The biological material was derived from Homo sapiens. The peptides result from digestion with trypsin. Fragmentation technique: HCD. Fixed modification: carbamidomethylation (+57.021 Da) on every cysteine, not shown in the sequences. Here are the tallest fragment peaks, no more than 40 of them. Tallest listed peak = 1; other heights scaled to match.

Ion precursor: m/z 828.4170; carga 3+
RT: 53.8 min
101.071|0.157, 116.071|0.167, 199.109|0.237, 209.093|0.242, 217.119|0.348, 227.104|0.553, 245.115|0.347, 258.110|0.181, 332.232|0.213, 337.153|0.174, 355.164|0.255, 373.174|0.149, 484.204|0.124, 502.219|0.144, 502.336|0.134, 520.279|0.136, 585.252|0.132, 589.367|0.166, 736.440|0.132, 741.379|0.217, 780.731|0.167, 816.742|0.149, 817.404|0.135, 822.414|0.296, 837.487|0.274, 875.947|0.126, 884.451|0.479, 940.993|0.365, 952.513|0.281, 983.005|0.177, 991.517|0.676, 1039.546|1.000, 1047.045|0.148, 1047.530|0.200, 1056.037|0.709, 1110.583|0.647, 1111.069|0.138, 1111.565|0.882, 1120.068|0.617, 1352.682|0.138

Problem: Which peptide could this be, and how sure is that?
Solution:
#1 (ac)-TTQETIDKTANQASDTFSGIGKK (confident)

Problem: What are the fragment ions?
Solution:
y10: 1039.546
y21-NH3²⁺: 1111.565
y20²⁺: 1056.037
y19²⁺: 991.517
y11: 1110.583
y21²⁺: 1120.068
b2-H2O: 227.104
y17²⁺: 884.451
y18²⁺: 940.993
a2: 217.119
b2: 245.115
p-H2O³⁺: 822.414
y9: 952.513
y8: 837.487
b3-H2O: 355.164
y3: 332.232
y20-NH3²⁺: 1047.530
int. QE: 258.110
y19-NH3²⁺: 983.005
y22³⁺: 780.731
a1: 116.071
y6: 589.367
imm(Q): 101.071
b3: 373.174
b4: 502.219
y21-H2O²⁺: 1111.069
y13: 1352.682
y10²⁺: 520.279
y5: 502.336
y7: 736.440
b5-H2O: 585.252
b4-H2O: 484.204